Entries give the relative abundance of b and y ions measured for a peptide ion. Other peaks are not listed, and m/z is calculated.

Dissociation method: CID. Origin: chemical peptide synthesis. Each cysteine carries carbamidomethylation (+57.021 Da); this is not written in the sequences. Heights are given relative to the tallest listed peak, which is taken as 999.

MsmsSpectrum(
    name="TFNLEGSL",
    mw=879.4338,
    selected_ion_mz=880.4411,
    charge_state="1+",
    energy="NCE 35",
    ms2=[(749.346,999,"b7"),(605.293,955,"b5"),(632.325,439,"y6"),(476.250,417,"b4"),(662.314,329,"b6"),(363.166,241,"b3"),(518.282,241,"y5"),(405.198,110,"y4"),(779.393,22,"y7")]
)

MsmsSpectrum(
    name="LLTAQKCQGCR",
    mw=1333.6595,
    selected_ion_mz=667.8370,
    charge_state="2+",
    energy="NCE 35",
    ms2=[(554.753,999,"y9++"),(680.260,559,"y5"),(808.355,410,"y6"),(936.414,290,"y7"),(504.229,220,"y8++"),(1108.499,180,"y9"),(1007.451,160,"y8"),(611.295,150,"y10++"),(520.230,120,"y4"),(392.171,100,"y3"),(328.223,70,"b3"),(655.414,70,"b6"),(943.503,70,"b8"),(527.319,60,"b5"),(227.175,40,"b2"),(399.260,40,"b4"),(404.681,40,"y6++"),(468.711,40,"y7++"),(815.444,40,"b7"),(1160.555,40,"b10"),(335.150,30,"y2"),(500.766,30,"b9++"),(1000.524,20,"b9")]
)

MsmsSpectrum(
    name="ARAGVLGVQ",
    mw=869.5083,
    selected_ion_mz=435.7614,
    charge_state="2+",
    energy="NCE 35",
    ms2=[(724.446,999,"b8"),(147.076,390,"y1"),(568.357,330,"b6"),(362.727,180,"b8++"),(455.272,180,"b5"),(416.250,170,"y4"),(303.166,150,"y3"),(625.378,120,"b7"),(643.377,70,"y7"),(228.146,50,"b2"),(246.145,50,"y2"),(400.243,30,"y8++"),(515.319,20,"y5"),(313.193,10,"b7++"),(356.204,10,"b4")]
)

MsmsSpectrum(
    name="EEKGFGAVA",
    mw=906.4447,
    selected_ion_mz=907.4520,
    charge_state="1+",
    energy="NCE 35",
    ms2=[(818.404,999,"b8"),(649.367,447,"y7"),(719.336,342,"b7"),(778.409,237,"y8"),(591.277,145,"b5"),(444.209,92,"b4"),(521.272,92,"y6"),(648.299,66,"b6"),(387.187,39,"b3")]
)

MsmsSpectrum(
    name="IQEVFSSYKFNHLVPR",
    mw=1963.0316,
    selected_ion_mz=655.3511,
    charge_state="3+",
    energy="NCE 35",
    ms2=[(861.952,999,"y14++"),(747.896,350,"y12++"),(797.407,290,"b13++"),(925.981,110,"y15++"),(371.193,100,"b3"),(674.362,100,"y11++"),(242.150,70,"b2"),(630.846,50,"y10++"),(846.941,50,"b14++"),(470.261,40,"b4"),(740.865,40,"b12++"),(484.324,30,"y4"),(272.172,20,"y2"),(441.751,20,"y7++"),(505.798,20,"y8++"),(587.330,20,"y9++"),(621.383,20,"y5"),(242.666,10,"y4++"),(541.779,10,"b9++"),(735.426,10,"y6"),(882.494,10,"y7")]
)

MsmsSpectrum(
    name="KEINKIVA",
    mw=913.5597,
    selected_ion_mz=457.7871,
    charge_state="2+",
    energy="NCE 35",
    ms2=[(413.263,999,"b7++"),(726.451,413,"b6"),(786.472,368,"y7"),(189.123,287,"y2"),(613.367,253,"b5"),(657.429,218,"y6"),(363.729,172,"b6++"),(371.229,103,"b3"),(485.272,69,"b4"),(544.345,69,"y5"),(258.145,46,"b2"),(430.302,46,"y4"),(243.140,34,"b4++"),(302.207,23,"y3"),(825.519,23,"b7"),(393.740,11,"y7++")]
)

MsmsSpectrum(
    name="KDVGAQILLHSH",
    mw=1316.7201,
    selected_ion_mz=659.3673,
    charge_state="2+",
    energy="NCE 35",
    ms2=[(1075.626,999,"b10"),(595.320,785,"y11++"),(1162.658,728,"b11"),(581.833,714,"b11++"),(938.567,685,"b9"),(606.336,571,"y5"),(975.537,428,"y9"),(825.483,414,"b8"),(493.252,385,"y4"),(1074.605,371,"y10"),(380.168,357,"y3"),(243.109,300,"y2"),(712.399,300,"b7"),(719.420,300,"y6"),(538.317,243,"b10++"),(1189.632,214,"y11"),(537.806,200,"y10++"),(847.478,185,"y7"),(471.256,157,"b5"),(244.129,143,"b2"),(343.198,143,"b3"),(599.315,143,"b6"),(918.516,114,"y8"),(488.272,100,"y9++"),(400.219,43,"b4"),(469.787,43,"b9++"),(356.703,29,"b7++"),(459.761,29,"y8++")]
)

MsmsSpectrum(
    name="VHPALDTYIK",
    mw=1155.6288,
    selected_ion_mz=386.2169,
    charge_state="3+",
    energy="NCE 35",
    ms2=[(376.713,999,"y6++"),(367.695,818,"b7++"),(237.135,579,"b2"),(317.171,431,"b6++"),(405.224,409,"b4"),(260.197,386,"y2"),(320.171,318,"y5++"),(639.335,250,"y5"),(518.309,227,"b5"),(524.308,227,"y4"),(423.260,182,"y3"),(262.658,159,"y4++"),(334.187,136,"b3"),(505.769,136,"b9++"),(147.113,125,"y1"),(449.227,114,"b8++"),(529.287,114,"y9++"),(130.602,79,"y2++"),(633.336,79,"b6"),(734.383,68,"b7"),(460.758,57,"y8++"),(212.134,34,"y3++"),(203.116,23,"b4++")]
)